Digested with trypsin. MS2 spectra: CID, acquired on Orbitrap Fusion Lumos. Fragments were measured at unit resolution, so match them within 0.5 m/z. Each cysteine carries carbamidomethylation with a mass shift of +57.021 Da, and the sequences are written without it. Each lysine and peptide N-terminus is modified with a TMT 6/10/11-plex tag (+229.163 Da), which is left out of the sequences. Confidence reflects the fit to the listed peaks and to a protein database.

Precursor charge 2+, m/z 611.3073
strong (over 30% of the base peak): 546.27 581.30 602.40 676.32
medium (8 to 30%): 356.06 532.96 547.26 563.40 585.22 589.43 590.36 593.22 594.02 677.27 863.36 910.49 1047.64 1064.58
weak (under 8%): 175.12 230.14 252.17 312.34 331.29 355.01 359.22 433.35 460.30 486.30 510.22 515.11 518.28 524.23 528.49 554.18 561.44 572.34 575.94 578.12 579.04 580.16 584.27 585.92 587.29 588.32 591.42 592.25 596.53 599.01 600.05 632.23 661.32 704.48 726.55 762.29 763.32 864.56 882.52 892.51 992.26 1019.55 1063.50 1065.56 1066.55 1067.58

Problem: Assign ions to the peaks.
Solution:
- y1 +R, 175.12
- y2 +H, 312.34
- y4 +SF, 546.27
- y5 +D, 661.32
- y6 +T, 762.29
- y7 +T, 863.36
- b1 +E, 359.22
- b2 +T, 460.30
- b3 +T, 561.44
- b4 +D, 676.32
- b5 +S, 763.32
- b6 +F, 910.49
- b7 +H, 1047.64
- b6-H2O, 892.51
- a7, 1019.55
- prec-H2O++, 602.40
- y4 13C, 547.26
- b4 13C, 677.27
- y7 13C, 864.56

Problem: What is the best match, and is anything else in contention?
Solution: ETTDSFHR
ID confidence: confident

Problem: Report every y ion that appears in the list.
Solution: y1, y2, y4, y5, y6 and y7.